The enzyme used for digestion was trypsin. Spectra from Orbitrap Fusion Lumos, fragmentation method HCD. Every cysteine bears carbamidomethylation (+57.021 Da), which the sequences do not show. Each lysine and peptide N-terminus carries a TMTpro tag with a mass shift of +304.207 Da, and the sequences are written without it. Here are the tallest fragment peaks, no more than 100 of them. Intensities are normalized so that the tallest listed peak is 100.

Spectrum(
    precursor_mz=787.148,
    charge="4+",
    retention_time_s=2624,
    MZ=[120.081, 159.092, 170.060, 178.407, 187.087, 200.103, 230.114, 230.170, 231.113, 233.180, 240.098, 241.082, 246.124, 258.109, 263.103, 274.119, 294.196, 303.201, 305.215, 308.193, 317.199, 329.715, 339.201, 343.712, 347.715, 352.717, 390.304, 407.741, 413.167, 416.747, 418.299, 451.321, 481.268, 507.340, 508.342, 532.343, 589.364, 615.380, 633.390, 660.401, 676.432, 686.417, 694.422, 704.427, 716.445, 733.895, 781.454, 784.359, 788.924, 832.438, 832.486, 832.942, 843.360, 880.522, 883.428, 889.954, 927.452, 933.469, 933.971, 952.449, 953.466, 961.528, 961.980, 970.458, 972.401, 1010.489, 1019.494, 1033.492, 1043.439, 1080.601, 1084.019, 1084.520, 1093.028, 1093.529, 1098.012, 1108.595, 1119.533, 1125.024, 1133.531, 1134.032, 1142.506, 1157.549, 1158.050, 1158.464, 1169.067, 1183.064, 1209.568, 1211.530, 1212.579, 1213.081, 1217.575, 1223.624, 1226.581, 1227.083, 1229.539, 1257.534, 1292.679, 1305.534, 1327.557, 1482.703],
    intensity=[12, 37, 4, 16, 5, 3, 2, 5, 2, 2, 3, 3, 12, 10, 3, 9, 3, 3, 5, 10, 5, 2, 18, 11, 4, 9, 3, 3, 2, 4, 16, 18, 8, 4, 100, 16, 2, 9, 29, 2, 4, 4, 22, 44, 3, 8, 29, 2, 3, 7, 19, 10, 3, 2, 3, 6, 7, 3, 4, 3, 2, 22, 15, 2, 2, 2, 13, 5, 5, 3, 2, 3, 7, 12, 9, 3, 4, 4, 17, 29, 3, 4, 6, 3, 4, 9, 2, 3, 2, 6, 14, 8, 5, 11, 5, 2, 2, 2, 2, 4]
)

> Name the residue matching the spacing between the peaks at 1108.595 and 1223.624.
A gap of 115.029 fits aspartate (D), residue mass 115.027.

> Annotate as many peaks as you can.
y2 at 508.342 | b4 at 704.427 | immonium W at 159.092 | b19(2+) iso1 at 1134.032 | y4 at 781.454 | b3 at 633.390 | y3 at 694.422 | b6 at 961.528 | b5 at 832.486 | y1 at 451.321 | y3-17(2+) at 339.201 | b19(2+) at 1133.531 | b2 at 532.343 | b1 at 418.299 | y16(2+) at 961.980 | b21-18(2+) at 1217.575 | y17(2+) at 1019.494 | y18(2+) iso1 at 1093.529 | immonium F at 120.081 | SW-28 internal at 246.124 | b21(2+) iso1 at 1227.083 | QE internal at 258.109 | y13(2+) iso1 at 832.942 | b3-18 at 615.380 | b18(2+) at 1098.012 | b20(2+) at 1183.064 | SW internal at 274.119 | b8 at 1223.624 | b15(2+) at 927.452 | y13(2+) at 832.438 | y18(2+) at 1093.028 | y19(2+) iso1 at 1158.050 | y14(2+) at 889.954 | y20-18(2+) iso1 at 1213.081 | b21(2+) at 1226.581 | b17(2+) at 1033.492 | intact tag at 305.215 | y15(2+) iso1 at 933.971 | y3(2+) at 347.715 | y19(2+) at 1157.549 | b4-18 at 686.417 | a4 at 676.432 | b19-17(2+) at 1125.024 | b11 at 1482.703 | y18-17(2+) at 1084.520 | y12(2+) at 788.924 | y7 at 1080.601 | y15(2+) at 933.469 | b7 at 1108.595 | AQ internal at 200.103 | FD internal at 263.103 | a1 at 390.304 | QE-18 internal at 240.098 | y18-18(2+) at 1084.019 | y16-17(2+) at 953.466 | y5 at 880.522 | PDEA internal at 413.167 | y20-18(2+) at 1212.579 | y17-18(2+) at 1010.489 | QE-28 internal at 230.114 | y9 at 1292.679

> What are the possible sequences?
INTAQEFDGSDSGARPDEAVSWGK (firm)

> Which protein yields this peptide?
Deoxyhypusine synthase (DHPS, P49366), residues 306 to 329.